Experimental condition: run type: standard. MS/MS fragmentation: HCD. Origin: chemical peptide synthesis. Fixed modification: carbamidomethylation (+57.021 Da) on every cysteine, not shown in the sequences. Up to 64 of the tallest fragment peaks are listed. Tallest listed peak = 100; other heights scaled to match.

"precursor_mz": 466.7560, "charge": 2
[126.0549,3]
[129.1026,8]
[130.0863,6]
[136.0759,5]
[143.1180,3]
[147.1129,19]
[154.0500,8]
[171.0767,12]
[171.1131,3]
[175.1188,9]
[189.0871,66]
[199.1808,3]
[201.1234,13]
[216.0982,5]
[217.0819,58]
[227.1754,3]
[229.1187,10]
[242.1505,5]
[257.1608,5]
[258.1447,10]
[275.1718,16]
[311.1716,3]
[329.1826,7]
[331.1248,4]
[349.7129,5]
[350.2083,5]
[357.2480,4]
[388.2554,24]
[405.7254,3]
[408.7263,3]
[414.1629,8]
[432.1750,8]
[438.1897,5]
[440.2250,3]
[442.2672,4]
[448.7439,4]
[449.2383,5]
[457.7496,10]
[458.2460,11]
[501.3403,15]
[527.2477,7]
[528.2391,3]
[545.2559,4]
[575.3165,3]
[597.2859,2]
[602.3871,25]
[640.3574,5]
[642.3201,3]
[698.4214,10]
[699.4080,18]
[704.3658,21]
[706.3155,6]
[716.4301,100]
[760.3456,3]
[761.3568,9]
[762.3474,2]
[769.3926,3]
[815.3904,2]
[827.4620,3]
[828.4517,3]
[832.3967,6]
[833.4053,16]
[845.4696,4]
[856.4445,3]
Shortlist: {"SENTIIQK": "high"}
Theoretical neutral mass: 931.4975 Da | Precursor mass error: -0.0 ppm | Matched intensity: 73% | Order not shown by the fragments: none
Identified fragments: [(129.1026, "y1-18"), (130.0863, "y1-17"), (147.1129, "y1"), (189.0871, "a2"), (199.1808, "int II-28"), (216.0982, "int NT"), (217.0819, "b2"), (227.1754, "int II"), (242.1505, "int IQ"), (257.1608, "y2-18"), (258.1447, "y2-17"), (275.1718, "y2"), (311.1716, "int NTI-18"), (329.1826, "int NTI"), (331.1248, "b3"), (349.7129, "y6-18^2+"), (350.2083, "y6-17^2+"), (388.2554, "y3"), (414.1629, "b4-18"), (432.1750, "b4"), (442.2672, "int NTII"), (457.7496, "p-18^2+"), (458.2460, "p-17^2+"), (501.3403, "y4"), (527.2477, "b5-18"), (545.2559, "b5"), (602.3871, "y5"), (698.4214, "y6-18"), (699.4080, "y6-17"), (716.4301, "y6"), (827.4620, "y7-18"), (828.4517, "y7-17"), (845.4696, "y7")]